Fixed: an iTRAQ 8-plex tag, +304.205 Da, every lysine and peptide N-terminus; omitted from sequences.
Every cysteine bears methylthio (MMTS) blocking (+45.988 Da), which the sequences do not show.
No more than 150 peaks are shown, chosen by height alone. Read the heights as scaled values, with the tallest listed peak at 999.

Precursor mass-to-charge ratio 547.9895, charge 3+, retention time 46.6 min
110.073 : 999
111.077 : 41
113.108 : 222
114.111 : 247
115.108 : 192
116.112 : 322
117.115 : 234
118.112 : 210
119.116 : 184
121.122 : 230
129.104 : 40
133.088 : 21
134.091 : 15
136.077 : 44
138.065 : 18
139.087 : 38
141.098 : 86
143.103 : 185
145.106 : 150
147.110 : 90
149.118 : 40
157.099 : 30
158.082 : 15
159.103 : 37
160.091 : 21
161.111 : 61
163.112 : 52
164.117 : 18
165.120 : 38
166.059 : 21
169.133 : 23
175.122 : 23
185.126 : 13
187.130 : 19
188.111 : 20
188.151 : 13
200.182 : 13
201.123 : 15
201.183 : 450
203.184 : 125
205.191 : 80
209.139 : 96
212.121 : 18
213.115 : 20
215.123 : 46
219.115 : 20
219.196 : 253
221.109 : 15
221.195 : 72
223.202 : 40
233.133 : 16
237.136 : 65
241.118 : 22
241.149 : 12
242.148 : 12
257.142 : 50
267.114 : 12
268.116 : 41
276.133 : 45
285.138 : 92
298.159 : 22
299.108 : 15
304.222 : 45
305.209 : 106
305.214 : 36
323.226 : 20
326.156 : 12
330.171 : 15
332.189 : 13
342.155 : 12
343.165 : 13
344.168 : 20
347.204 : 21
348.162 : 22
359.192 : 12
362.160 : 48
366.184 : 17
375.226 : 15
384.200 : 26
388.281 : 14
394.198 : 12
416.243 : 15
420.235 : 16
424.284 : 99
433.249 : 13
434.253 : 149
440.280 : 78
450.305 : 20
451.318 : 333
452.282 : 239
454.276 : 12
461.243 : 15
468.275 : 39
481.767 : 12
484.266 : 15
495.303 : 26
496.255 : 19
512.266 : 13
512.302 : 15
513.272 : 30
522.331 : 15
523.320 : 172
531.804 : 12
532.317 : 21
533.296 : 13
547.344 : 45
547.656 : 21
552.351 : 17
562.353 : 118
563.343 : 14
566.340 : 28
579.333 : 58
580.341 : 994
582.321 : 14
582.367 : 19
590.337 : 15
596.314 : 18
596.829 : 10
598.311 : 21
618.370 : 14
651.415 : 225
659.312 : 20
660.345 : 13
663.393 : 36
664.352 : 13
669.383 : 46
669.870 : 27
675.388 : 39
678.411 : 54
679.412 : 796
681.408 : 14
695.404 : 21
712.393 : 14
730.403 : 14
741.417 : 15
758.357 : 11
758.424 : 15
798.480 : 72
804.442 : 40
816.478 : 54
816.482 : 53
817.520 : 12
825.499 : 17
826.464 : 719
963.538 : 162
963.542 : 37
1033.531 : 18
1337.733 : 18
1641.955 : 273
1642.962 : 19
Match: FAGVFHVEK (confidence 99%)
PTMs: only the fixed ones
Monoisotopic mass: 1640.9500 Da
Backbone bonds with an ion: 8 of 8
From protein: CD44 antigen (CD44, P16070)
Organism: Homo sapiens
Precursor neutral mass: 1640.947 Da
Order not fixed by the main ion series: none
Fragment annotation: 451.318 y1; 816.482 y4; 452.282 b1; 523.320 b2; 580.341 b3; 679.412 b4; 963.538 b6; 531.804 b7(2+); 562.353 y2-H2O; 563.343 y2-NH3; 798.480 y4-H2O; 424.284 a1; 552.351 a3; 651.415 a4; 1641.955 precursor; 157.099 internal-GV; 209.139 internal-HV-CO; 237.136 internal-HV; 257.142 internal-FH-CO; 285.138 internal-FH; 110.073 H immonium; 305.214 cleaved tag; 113.108 reporter; 114.111 reporter; 115.108 reporter; 116.112 reporter; 117.115 reporter; 118.112 reporter; 119.116 reporter; 121.122 reporter; 111.077 H immonium isotope; 1642.962 precursor isotope

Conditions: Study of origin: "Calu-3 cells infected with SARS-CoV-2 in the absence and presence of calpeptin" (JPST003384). Sample source (organism): Homo sapiens. The sample: strain: Calu-3; material: cells. Protein digestion was performed with trypsin. The peptides were measured on TripleTOF 5600.